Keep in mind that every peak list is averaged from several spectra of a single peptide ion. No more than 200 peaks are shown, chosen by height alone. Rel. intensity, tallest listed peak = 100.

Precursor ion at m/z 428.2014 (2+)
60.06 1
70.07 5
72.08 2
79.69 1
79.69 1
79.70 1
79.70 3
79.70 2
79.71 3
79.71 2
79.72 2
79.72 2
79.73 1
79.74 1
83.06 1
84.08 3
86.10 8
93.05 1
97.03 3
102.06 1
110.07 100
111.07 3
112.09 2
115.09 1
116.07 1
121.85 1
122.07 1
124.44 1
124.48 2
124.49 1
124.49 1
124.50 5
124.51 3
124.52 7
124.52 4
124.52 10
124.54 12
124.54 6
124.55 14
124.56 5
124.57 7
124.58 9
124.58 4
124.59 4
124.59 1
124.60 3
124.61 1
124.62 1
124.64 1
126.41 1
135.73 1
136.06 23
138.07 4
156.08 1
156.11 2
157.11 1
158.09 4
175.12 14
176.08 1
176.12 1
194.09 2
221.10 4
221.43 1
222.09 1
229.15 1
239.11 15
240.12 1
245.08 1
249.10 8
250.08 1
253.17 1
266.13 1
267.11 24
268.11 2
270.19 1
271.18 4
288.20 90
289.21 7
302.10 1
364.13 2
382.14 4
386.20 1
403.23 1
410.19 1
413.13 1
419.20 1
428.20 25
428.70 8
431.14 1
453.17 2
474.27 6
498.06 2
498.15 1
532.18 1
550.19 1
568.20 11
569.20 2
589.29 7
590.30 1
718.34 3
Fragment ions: 175.12 [y1 +R], 288.20 [y2 +L], 403.23 [y3 +D], 474.27 [y4 +A], 589.29 [y5 +D], 718.34 [y6 +E], 267.11 [b2 +HE], 382.14 [b3 +D], 453.17 [b4 +A], 568.20 [b5 +D], 157.11 [y1-H2O], 158.09 [y1-NH3], 270.19 [y2-H2O], 271.18 [y2-NH3], 386.20 [y3-NH3], 249.10 [b2-H2O], 364.13 [b3-H2O], 550.19 [b5-H2O], 239.11 [a2], 419.20 [precursor-H2O 2+], 428.20 [precursor 2+], 245.08 [int(ED)], 302.10 [int(DAD)], 431.14 [int(EDAD)], 86.10 [immonium L/I], 102.06 [immonium E], 110.07 [immonium H], 112.09 [immonium R-NH3], 111.07 [immonium H 13C], 176.12 [y1 13C], 240.12 [a2 13C], 268.11 [b2 13C], 289.21 [y2 13C], 428.70 [precursor 2+ 13C], 569.20 [b5 13C], 590.30 [y5 13C]
Ranked matches: {"HEDADLR": "99%"}
Modified residues: none
Explained intensity: 66%
From protein: Beta-glucuronidase (uidA, P05804)
Protein positions: 296-302
Order taken from the database: none

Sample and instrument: Species of origin: Escherichia coli. Peptides were fragmented with HCD.